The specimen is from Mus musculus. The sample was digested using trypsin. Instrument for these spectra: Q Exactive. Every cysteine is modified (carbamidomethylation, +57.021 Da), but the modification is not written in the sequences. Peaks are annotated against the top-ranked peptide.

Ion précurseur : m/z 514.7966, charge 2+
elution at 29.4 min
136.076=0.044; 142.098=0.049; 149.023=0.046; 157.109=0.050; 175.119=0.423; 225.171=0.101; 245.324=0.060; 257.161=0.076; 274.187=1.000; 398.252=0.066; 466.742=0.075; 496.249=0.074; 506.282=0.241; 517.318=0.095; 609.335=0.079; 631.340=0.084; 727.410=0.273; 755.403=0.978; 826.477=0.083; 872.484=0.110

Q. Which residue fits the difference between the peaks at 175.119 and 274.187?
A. Peak-to-peak difference 99.068; matches valine (V), residue mass 99.068.

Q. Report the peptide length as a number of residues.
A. The peptide has 8 residues.

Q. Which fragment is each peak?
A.
175.119  y1 +R
274.187  y2 +V
631.340  y5 +DLE
872.484  y7 +LQ
398.252  b3 +RLQ
755.403  b6 +DLE
157.109  y1-H2O
257.161  y2-NH3
496.249  b4-NH3
609.335  b5-NH3
727.410  a6
506.282  precursor-NH3++

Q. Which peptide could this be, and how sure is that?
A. RLQDLEVR
Assignment confidence: 99%

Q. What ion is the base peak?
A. That's y2 at m/z 274.187, in other words the last 2 residues (VR), charge 1+.

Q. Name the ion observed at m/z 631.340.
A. m/z 631.340 = y5; the last 5 residues (DLEVR), charge 1+.

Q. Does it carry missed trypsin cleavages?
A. Total missed: 1 (after R1).